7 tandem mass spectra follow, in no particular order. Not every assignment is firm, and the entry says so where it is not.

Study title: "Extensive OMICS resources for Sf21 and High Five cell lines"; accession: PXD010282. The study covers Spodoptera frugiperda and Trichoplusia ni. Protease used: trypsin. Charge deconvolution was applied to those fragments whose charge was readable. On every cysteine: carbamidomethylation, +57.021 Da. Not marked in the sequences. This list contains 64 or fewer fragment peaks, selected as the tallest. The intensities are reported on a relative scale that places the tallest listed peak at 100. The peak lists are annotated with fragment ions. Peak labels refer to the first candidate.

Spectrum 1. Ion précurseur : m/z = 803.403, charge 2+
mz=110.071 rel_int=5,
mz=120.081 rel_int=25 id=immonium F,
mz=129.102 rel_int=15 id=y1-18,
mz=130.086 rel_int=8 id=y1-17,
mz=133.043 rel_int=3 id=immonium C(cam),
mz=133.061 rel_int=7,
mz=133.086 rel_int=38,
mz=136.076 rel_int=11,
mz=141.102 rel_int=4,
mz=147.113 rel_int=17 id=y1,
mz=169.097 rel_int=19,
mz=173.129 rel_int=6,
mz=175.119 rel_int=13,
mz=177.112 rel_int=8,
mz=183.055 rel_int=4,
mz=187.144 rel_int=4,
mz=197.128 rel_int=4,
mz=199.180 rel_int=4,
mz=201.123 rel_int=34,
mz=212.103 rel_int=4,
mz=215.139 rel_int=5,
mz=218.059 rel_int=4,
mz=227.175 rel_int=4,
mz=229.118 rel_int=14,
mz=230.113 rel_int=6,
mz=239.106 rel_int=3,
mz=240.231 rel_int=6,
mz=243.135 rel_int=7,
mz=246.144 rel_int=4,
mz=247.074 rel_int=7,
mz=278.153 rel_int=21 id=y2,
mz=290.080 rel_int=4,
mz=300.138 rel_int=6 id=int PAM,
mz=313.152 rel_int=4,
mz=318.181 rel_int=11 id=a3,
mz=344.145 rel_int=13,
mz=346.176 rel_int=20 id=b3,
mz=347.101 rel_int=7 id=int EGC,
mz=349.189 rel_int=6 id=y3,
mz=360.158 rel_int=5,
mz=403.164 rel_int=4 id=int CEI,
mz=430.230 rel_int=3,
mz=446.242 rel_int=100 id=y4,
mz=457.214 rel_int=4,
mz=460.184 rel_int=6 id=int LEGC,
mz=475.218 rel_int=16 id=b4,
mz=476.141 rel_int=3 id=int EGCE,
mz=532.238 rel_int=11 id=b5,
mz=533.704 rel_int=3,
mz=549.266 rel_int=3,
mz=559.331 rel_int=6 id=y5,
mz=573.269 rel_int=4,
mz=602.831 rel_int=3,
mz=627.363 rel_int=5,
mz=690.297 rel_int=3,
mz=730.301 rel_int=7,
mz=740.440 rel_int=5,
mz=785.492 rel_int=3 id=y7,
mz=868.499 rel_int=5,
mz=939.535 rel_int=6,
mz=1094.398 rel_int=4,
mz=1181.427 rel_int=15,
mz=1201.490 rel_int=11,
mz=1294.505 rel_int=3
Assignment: (+27.99)-FGLEGCEILIPAMK
Estimated confidence: good, 90%
Explained intensity: 46%
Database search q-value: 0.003
Neutral mass: 1604.791 Da
Residues whose order the peaks leave open: F1-L3, C6-E7

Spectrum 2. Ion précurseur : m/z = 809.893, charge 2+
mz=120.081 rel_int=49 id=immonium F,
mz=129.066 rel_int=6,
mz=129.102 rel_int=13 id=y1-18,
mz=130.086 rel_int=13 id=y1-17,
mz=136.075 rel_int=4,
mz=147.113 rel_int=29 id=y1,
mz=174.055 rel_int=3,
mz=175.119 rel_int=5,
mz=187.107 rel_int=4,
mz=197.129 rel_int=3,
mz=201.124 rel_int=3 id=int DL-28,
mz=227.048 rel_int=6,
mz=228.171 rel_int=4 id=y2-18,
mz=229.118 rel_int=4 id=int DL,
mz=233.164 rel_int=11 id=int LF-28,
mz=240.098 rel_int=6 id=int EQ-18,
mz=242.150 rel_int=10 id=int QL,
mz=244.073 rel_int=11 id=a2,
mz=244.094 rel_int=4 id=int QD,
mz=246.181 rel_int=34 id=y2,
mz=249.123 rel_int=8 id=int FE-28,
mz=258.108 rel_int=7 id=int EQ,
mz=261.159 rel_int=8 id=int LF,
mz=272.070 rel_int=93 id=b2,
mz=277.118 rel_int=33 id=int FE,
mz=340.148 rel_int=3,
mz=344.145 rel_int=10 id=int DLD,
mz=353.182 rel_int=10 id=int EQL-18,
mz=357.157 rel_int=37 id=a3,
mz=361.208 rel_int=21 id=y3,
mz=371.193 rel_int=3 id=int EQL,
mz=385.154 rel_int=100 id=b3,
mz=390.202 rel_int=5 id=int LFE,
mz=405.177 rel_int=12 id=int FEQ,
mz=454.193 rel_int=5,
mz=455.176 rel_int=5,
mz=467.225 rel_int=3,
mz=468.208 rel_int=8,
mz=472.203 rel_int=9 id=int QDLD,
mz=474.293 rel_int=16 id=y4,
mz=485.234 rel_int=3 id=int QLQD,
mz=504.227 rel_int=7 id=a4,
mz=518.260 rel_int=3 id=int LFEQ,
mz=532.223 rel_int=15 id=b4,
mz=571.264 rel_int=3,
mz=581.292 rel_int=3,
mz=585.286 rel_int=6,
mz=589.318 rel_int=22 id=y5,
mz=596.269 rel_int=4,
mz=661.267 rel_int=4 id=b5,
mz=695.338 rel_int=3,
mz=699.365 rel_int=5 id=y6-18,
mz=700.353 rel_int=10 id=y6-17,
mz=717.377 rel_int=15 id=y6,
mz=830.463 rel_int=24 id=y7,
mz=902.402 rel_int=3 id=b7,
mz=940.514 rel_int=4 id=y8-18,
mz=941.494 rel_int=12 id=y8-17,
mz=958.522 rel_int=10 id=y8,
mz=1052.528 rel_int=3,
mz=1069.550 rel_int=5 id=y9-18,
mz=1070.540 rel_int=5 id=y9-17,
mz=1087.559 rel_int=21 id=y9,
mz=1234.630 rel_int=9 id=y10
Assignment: CQ(-17.03)LFEQLQDLDVK
Estimated confidence: fair, 75%
Neutral mass: 1617.771 Da

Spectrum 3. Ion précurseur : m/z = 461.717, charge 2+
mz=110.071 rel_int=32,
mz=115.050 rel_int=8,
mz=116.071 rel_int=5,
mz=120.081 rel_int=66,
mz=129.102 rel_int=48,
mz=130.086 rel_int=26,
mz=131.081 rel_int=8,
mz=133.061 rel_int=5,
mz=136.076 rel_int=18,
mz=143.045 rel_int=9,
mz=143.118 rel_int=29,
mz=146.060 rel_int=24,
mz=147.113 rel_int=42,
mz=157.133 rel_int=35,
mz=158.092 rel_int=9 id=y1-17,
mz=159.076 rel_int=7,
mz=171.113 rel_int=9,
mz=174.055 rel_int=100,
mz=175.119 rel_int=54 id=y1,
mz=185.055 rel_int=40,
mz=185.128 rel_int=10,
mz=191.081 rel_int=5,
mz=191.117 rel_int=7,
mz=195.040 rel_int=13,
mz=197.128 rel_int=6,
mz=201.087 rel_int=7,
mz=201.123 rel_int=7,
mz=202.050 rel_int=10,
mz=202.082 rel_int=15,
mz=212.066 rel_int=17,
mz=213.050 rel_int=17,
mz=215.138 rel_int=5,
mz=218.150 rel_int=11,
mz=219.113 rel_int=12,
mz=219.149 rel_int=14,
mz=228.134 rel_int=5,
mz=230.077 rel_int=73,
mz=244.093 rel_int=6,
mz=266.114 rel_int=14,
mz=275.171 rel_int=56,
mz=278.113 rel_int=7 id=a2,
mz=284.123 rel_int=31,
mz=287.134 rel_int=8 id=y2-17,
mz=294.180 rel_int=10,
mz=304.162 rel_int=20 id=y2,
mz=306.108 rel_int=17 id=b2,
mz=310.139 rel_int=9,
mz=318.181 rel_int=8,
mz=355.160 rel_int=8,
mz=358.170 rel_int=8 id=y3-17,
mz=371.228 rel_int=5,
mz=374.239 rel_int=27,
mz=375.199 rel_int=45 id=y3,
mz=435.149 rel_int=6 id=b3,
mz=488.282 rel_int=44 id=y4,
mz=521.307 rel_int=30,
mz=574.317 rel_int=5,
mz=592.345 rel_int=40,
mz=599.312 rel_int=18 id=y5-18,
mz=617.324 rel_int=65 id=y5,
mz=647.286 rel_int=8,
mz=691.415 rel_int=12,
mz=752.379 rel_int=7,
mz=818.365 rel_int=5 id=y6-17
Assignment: SW(+31.99)ELAER
Estimated confidence: good, 90%
Explained intensity: 23%
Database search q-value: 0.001
Neutral mass: 921.419 Da
Residues whose order the peaks leave open: S1-W2

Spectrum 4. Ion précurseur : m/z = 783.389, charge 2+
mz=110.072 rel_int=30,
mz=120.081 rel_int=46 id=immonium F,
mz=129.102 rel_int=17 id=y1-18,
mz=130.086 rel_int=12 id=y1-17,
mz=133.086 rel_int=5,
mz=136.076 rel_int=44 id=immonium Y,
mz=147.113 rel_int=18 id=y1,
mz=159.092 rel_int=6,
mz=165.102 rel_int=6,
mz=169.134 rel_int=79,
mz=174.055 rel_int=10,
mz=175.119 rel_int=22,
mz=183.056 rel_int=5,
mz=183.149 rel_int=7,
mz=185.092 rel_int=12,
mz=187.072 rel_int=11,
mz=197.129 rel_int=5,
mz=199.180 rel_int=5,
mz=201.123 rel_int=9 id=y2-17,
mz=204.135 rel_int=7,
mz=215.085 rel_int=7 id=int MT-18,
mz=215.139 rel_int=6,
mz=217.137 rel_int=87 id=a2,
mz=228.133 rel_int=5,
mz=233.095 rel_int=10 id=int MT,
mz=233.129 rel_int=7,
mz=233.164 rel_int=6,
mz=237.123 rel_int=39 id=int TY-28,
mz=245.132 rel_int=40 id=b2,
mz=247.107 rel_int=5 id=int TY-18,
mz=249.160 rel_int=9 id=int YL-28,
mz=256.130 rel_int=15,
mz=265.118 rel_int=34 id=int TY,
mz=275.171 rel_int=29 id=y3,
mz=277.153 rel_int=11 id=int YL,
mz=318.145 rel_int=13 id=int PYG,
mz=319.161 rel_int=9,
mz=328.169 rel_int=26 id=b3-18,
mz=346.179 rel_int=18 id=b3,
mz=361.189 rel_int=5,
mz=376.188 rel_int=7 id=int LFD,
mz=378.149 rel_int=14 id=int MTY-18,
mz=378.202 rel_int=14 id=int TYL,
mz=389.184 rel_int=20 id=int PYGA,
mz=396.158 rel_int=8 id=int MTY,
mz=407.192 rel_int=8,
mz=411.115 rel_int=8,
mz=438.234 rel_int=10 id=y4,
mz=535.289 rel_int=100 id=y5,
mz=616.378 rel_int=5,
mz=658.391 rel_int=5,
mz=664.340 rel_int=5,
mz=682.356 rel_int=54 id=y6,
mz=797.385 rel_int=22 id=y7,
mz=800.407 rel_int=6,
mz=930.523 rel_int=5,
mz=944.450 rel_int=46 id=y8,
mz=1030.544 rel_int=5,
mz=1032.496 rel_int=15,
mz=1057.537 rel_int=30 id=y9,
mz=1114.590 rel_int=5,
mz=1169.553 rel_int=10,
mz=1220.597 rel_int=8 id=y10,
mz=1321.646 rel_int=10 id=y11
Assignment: IMTYLFDFPYGAK
Estimated confidence: firm, 99%
Explained intensity: 71%
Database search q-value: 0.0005
Neutral mass: 1564.763 Da
Residues whose order the peaks leave open: I1-M2, G11-A12

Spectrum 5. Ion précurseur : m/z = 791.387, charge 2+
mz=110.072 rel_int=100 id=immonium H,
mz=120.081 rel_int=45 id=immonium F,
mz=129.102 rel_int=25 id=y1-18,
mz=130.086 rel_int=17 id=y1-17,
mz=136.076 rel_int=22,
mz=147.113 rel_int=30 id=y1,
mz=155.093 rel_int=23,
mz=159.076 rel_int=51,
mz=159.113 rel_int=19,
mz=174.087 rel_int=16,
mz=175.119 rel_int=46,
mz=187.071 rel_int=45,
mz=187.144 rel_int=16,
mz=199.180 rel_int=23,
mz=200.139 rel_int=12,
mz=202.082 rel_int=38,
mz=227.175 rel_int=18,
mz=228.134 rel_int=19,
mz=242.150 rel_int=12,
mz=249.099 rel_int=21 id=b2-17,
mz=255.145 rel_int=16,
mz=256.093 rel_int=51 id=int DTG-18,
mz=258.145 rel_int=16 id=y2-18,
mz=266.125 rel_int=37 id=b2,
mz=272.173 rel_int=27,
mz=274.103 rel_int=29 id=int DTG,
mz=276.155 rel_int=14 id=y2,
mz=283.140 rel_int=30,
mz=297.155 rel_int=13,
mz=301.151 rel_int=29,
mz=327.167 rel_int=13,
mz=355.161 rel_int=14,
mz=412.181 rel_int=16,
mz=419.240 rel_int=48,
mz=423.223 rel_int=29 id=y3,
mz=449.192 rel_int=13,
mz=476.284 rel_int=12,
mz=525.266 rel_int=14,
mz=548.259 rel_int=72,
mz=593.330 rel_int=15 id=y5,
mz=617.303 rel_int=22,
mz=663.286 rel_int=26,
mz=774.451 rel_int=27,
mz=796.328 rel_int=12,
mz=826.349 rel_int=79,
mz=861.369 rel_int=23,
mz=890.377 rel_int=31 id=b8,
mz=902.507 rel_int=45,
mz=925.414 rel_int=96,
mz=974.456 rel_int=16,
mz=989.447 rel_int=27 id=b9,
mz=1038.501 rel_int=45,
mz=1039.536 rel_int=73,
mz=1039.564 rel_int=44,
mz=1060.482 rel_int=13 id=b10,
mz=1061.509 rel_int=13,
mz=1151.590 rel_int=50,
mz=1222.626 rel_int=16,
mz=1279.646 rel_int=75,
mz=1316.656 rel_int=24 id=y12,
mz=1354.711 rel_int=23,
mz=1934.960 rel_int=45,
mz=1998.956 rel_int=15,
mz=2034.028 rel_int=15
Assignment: HQDTGGFFVAVFEK
Estimated confidence: firm, 99%
Explained intensity: 27%
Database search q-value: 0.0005
Neutral mass: 1580.759 Da
Residues whose order the peaks leave open: H1-Q2, D3-F8

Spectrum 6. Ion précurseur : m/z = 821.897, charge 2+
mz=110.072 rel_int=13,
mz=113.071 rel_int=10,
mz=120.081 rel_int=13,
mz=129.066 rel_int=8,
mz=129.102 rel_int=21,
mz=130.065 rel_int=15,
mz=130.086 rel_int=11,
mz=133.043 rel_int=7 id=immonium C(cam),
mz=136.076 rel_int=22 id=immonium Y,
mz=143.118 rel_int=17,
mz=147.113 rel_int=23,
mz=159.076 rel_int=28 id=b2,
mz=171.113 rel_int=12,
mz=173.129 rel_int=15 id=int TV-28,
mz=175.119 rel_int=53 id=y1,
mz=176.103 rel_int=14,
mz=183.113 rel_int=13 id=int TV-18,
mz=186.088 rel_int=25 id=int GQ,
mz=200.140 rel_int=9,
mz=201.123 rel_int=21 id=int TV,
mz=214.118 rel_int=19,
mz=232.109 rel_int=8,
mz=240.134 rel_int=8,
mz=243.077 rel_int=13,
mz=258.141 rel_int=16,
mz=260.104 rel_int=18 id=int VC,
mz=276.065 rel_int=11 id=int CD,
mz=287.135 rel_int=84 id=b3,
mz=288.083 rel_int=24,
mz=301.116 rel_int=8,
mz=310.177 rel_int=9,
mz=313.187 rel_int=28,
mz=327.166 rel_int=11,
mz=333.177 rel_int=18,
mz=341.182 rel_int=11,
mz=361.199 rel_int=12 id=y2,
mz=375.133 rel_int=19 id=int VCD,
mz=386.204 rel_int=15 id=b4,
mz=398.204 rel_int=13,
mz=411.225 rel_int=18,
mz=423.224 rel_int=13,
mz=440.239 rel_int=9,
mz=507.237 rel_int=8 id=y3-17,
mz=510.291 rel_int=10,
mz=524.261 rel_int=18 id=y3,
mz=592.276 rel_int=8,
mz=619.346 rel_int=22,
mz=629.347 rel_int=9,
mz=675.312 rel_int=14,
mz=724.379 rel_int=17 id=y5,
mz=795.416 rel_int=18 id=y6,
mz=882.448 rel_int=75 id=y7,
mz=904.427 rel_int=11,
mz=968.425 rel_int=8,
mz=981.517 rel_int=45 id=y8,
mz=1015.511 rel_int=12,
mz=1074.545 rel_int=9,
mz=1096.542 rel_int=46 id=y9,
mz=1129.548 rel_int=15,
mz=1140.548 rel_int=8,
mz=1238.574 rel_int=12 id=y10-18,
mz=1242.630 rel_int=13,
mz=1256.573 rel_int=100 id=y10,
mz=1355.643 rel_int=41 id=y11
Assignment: TGQVCDVSATVYWR as its M+1 isotope
Estimated confidence: good, 90%
Explained intensity: 58%
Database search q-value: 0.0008
Neutral mass: 1641.779 Da (M+1 peak)
Residues whose order the peaks leave open: T1-G2, T10-V11

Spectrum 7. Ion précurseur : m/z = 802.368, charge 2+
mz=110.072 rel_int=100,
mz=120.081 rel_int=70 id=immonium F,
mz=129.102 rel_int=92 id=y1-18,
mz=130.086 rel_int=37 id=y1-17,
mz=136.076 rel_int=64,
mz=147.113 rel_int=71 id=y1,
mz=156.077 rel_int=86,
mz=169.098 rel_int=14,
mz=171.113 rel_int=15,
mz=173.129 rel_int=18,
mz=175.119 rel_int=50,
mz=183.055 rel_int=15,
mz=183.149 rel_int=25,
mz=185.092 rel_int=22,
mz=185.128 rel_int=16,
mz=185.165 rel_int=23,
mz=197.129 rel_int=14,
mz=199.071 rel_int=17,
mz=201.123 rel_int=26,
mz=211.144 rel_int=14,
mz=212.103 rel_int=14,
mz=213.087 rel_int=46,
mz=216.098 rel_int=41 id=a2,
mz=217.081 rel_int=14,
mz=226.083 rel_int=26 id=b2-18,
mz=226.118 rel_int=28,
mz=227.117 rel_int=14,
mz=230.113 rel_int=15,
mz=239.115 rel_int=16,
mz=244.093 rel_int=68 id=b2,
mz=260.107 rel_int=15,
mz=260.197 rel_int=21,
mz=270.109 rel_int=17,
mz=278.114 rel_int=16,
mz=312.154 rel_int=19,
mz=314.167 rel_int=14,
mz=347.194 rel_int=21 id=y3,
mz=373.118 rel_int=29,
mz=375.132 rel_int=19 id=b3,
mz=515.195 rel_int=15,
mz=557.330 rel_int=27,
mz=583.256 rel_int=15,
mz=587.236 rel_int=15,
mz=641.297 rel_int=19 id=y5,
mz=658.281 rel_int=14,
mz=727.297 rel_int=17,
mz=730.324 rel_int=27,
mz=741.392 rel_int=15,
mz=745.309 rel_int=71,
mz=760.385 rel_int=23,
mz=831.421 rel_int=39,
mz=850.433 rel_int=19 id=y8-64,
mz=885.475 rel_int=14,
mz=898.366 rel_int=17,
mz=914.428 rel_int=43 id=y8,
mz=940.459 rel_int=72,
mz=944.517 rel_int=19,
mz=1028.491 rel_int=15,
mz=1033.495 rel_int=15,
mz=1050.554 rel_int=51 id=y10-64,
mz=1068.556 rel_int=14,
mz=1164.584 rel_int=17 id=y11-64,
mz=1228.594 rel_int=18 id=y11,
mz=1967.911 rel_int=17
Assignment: NEMNSLSSVFM(+15.99)AEK as its M+1 isotope
Estimated confidence: tentative, 60%
Neutral mass: 1602.721 Da (M+1 peak)